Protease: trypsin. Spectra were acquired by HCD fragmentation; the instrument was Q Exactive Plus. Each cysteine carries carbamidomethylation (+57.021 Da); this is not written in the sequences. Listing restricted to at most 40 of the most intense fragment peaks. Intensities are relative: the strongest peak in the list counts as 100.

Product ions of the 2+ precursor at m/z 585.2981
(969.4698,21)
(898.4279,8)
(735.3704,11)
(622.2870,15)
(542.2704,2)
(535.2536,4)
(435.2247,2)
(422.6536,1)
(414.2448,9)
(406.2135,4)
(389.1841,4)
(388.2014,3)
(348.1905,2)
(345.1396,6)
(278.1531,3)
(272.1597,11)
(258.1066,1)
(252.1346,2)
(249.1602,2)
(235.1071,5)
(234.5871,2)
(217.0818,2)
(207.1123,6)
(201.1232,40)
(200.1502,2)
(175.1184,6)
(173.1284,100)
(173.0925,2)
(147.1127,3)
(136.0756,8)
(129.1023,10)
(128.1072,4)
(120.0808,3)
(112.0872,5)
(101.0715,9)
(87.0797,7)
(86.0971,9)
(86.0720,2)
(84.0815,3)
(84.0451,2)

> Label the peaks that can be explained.
84.0451	Imm-E-H2O
84.0815	Imm-K-NH3
86.0971	Imm-L/I
101.0715	Imm-Q
129.1023	y1-H2O
136.0756	Imm-Y
147.1127	y1
173.1284	a2
201.1232	b2
207.1123	int(AY-CO)
217.0818	int(SE)
235.1071	int(AY)
258.1066	int(EQ)
272.1597	b3
278.1531	y2
345.1396	int(SEQ)
348.1905	int(AYI)
388.2014	y3-H2O
389.1841	y3-NH3
406.2135	y3
435.2247	b4
535.2536	y4
622.2870	y5
735.3704	y6
898.4279	y7
969.4698	y8

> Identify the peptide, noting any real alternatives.
TVAYISEQMK, 0.99

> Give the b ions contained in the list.
b2, b3 and b4.

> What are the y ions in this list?
y1, y2, y3, y4, y5, y6, y7 and y8.